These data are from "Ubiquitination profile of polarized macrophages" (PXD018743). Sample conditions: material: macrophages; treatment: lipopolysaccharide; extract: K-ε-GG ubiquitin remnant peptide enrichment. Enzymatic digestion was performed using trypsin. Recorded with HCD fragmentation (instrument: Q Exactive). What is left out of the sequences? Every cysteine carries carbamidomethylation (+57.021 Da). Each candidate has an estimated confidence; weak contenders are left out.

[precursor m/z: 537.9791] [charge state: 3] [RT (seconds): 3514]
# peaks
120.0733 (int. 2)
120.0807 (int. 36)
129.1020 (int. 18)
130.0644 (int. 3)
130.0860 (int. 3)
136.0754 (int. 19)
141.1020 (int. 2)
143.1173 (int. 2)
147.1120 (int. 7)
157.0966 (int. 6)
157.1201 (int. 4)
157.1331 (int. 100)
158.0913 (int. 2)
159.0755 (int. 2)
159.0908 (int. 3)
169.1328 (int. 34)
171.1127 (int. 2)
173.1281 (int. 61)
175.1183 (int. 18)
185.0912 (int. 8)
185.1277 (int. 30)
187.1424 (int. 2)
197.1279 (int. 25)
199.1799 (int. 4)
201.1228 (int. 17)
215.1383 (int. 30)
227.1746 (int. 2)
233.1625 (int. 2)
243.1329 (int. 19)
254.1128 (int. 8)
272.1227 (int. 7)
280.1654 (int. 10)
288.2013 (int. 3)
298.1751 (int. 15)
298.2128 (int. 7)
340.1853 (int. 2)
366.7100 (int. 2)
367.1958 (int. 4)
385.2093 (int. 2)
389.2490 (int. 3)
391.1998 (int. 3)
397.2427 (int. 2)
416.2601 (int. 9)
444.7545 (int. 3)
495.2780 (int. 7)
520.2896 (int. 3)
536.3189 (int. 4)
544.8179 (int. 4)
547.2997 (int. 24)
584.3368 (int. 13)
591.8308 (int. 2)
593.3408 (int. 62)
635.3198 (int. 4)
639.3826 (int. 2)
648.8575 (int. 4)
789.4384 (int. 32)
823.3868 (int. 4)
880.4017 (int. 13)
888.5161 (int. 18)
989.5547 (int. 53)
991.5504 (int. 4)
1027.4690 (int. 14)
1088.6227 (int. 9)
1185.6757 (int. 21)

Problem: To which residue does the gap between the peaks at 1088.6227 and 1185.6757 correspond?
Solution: The distance between the peaks is 97.0530, which fits the residue mass of proline (P), 97.0528.

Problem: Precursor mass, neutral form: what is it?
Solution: The m/z less the proton mass (1.00728), all multiplied by 3, is 1610.915 Da.

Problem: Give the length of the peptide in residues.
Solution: Its length is 13 residues.

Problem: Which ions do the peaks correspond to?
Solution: 175.1183 y1+, 288.2013 y2+, 416.2601 y3+, 547.2997 y4+, 789.4384 y5+, 444.7545 y6++, 989.5547 y7+, 495.2780 y7++, 1088.6227 y8+, 544.8179 y8++, 1185.6757 y9+, 593.3408 y9++, 185.1277 b2+, 298.2128 b3+, 158.0913 y1-NH3+, 584.3368 y9-H2O++, 648.8575 y10-H2O++, 157.1331 a2+, 169.1328 internal-PV-CO, 173.1281 internal-VT-CO, 197.1279 internal-PV, 199.1799 internal-IL-CO, 201.1228 internal-VT, 215.1383 internal-LE-CO, 227.1746 internal-IL, 243.1329 internal-LE, 280.1654 internal-PVT-H2O, 298.1751 internal-PVT, 340.1853 internal-LEP, 397.2427 internal-PVTV, 639.3826 internal-PVTVK[+114.0429]

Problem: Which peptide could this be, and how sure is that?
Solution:
* AILEPVTVK[+114.0429]MQLR | almost certain

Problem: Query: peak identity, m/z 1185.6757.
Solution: m/z 1185.6757 = y9+; the last 9 residues (PVTVKMQLR), charge 1+.

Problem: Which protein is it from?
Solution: Proto-oncogene c-Rel (Rel, P15307), residues 252 to 264.